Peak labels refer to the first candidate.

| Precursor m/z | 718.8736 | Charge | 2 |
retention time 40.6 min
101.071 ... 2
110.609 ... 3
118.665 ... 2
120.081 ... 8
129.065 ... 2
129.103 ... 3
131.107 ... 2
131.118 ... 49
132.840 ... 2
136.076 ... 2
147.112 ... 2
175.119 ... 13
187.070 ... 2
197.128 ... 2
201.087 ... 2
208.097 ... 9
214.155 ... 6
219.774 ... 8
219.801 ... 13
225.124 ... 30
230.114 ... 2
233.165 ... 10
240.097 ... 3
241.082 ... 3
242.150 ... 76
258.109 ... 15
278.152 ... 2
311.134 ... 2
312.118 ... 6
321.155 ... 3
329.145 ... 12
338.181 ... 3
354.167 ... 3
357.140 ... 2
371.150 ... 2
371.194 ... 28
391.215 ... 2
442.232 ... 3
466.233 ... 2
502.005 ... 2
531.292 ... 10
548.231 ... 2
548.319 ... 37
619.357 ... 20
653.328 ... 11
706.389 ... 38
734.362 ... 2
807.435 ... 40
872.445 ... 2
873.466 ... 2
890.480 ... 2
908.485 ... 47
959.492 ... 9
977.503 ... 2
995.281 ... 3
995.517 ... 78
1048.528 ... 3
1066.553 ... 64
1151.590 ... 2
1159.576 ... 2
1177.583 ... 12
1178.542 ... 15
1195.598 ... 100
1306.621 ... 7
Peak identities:
175.119	y1 +R
338.181	y2 +Y
548.319	y4 +PI
619.357	y5 +A
706.389	y6 +S
807.435	y7 +T
908.485	y8 +T
995.517	y9 +S
1066.553	y10 +A
1195.598	y11 +E
242.150	b2 +LQ
371.194	b3 +E
442.232	b4 +A
321.155	y2-NH3
531.292	y4-NH3
890.480	y8-H2O
977.503	y9-H2O
1177.583	y11-H2O
1306.621	y12-NH3
653.328	y12-H2O^2
225.124	b2-NH3
354.167	b3-NH3
214.155	a2
201.087	internal EA
230.114	internal QE-CO
240.097	internal QE-H2O
258.109	internal QE
311.134	internal QEA-H2O
329.145	internal QEA
101.071	Imm-Q
136.076	Imm-Y
Best match: LQEASTTSAPIYR [very strong]
Chemical formula: C62H101N17O22
Calculated mass: 1435.7307 Da
Share of listed intensity explained: 79%
Backbone bonds with an ion: 10 of 12
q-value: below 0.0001
From protein: Uncharacterized protein (Dmel\CG15386, Q9VQ88)
Position in protein: 60-72
Organism: Drosophila melanogaster
Residues the ladder does not order: L1-Q2, P10-I11

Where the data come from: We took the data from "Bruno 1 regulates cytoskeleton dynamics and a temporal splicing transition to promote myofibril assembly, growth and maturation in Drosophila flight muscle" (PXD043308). This sample is of Drosophila melanogaster origin. Recorded for this sample: material: flight muscle. Peptides were produced with trypsin as the protease. Which instrument and fragmentation? Q Exactive HF and HCD.